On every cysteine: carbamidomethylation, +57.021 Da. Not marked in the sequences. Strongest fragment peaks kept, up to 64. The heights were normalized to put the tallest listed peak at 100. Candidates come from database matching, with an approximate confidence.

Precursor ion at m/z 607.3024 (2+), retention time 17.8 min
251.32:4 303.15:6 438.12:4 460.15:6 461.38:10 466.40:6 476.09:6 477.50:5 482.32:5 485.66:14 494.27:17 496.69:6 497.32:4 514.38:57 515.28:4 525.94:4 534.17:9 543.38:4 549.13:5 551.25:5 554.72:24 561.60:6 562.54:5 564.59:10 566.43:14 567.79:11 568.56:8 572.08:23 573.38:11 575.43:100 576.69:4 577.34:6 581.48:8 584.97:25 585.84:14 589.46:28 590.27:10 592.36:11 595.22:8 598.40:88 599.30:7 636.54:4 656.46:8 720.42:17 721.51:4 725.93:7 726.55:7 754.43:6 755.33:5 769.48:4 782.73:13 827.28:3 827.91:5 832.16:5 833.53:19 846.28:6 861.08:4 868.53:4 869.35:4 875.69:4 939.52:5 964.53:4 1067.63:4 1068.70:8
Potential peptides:
* ADGHLM(+15.99)INAQK (confidence 0.99)
Modified residues: oxidation on M6 | Theoretical neutral mass: 1212.5921 Da | Intensity explained: 37% | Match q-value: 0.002 | Protein's organism: Staphylococcus aureus | Measured neutral mass: 1212.590 Da | Residues whose order the peaks leave open: none
What each peak is:
460.15  y4
573.38  y5
720.42  y6
833.53  y7
485.66  y8²⁺
514.38  y9²⁺
572.08  y10²⁺
494.27  b5
754.43  b7
868.53  b8
939.52  b9
1067.63  b10
598.40  precursor-H2O²⁺
721.51  y6 iso1

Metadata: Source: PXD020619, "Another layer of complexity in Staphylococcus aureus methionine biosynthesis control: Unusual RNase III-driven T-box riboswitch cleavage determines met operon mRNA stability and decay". Sample source (organism): Staphylococcus aureus subsp. aureus str. Newman. Sample conditions: strain: Newman; material: cells; medium: chemically defined medium without methionine; treatment: methionine addition after methionine deprivation; dose: 10 mM methionine; time: 60 min after methionine addition; method: Orbitrap Elite, label-free. The digest was prepared with trypsin. Precursors were fragmented using CID. Fragments were measured at unit resolution, so match them within 0.5 m/z.